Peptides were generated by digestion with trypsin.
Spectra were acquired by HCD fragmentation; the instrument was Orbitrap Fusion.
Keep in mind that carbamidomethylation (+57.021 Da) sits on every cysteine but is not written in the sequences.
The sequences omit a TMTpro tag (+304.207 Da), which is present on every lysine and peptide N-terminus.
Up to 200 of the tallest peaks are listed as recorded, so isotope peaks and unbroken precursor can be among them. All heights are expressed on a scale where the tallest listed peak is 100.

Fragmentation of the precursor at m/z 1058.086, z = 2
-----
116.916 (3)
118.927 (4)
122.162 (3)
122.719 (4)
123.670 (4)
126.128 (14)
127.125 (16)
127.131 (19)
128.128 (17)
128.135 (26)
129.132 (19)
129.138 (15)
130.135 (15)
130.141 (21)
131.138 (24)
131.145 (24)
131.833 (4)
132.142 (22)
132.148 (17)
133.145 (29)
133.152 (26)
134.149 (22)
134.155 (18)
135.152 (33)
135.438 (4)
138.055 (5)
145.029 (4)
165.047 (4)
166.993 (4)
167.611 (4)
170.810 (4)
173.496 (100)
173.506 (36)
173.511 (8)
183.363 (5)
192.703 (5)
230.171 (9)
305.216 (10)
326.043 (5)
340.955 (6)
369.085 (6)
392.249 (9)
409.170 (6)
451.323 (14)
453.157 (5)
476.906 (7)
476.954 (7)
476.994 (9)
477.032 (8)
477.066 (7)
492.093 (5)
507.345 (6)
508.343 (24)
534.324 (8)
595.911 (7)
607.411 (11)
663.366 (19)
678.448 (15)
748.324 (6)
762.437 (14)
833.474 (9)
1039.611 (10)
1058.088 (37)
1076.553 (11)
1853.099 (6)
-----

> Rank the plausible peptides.
SAAEVAQDVFDAVGK (confidence 99%)

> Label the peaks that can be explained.
126.128 tag reporter; 127.125 tag reporter; 127.131 tag reporter; 128.128 tag reporter; 128.135 tag reporter; 129.132 tag reporter; 129.138 tag reporter; 130.135 tag reporter; 130.141 tag reporter; 131.138 tag reporter; 131.145 tag reporter; 132.142 tag reporter; 132.148 tag reporter; 133.145 tag reporter; 133.152 tag reporter; 134.149 tag reporter; 134.155 tag reporter; 135.152 tag reporter; 305.216 intact tag; 392.249 b1; 451.323 y1; 508.343 y2; 534.324 b3; 607.411 y3; 663.366 b4; 678.448 y4; 762.437 b5; 833.474 b6; 1039.611 y7; 1058.088 precursor^2+; 1076.553 b8